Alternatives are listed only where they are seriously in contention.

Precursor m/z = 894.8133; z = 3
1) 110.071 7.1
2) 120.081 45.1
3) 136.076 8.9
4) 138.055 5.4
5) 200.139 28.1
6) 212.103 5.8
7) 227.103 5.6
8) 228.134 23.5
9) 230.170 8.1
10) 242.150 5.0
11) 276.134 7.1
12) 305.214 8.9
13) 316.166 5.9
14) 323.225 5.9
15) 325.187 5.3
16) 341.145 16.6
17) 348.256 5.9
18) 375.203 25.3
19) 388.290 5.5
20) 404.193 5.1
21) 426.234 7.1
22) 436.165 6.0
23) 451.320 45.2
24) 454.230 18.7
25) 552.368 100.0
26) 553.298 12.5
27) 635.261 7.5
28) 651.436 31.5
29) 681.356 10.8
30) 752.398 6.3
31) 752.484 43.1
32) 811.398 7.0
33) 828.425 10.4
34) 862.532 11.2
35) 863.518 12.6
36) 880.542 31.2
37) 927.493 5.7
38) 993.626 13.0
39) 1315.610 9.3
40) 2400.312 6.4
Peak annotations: 120.081 [imm. F], 200.139 [a2], 227.103 [int PE], 228.134 [b2], 242.150 [int QI], 276.134 [int FQ], 305.214 [tag ion], 341.145 [int PEN], 375.203 [b3], 404.193 [int FQQ], 436.165 [int C(+57.02)FQ], 451.320 [y1], 454.230 [int PENL], 552.368 [y2], 553.298 [int PENLV], 651.436 [y3], 681.356 [int PENLVQ], 752.484 [y4], 811.398 [b7-NH3], 828.425 [b7], 862.532 [y5-H2O], 863.518 [y5-NH3], 880.542 [y5], 927.493 [b8], 993.626 [y6]
First choice: NLFPENLVQAC(+57.02)FQQIQTVTK(+304.21), firm
Mods: carbamidomethylation on C11 and a TMTpro tag on K20 | Molecular formula: C114[13C]7H193N29[15N]2O35S | Monoisotopic mass: 2681.4172 Da | Mass error: +0.3 ppm | Bond coverage: 10 of 19 | Measured neutral mass: 2681.418 Da | Order not fixed by the main ion series: N1-L2, P4-L7, Q9-Q14

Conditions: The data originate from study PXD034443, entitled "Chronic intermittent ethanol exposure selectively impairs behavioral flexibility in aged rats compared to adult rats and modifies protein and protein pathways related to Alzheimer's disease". organism=Rattus norvegicus. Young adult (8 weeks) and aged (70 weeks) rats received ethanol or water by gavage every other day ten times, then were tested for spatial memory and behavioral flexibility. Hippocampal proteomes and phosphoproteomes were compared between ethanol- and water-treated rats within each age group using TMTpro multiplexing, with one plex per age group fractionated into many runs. Protein digestion was performed with trypsin. Mass spectrometer used: Q Exactive HF.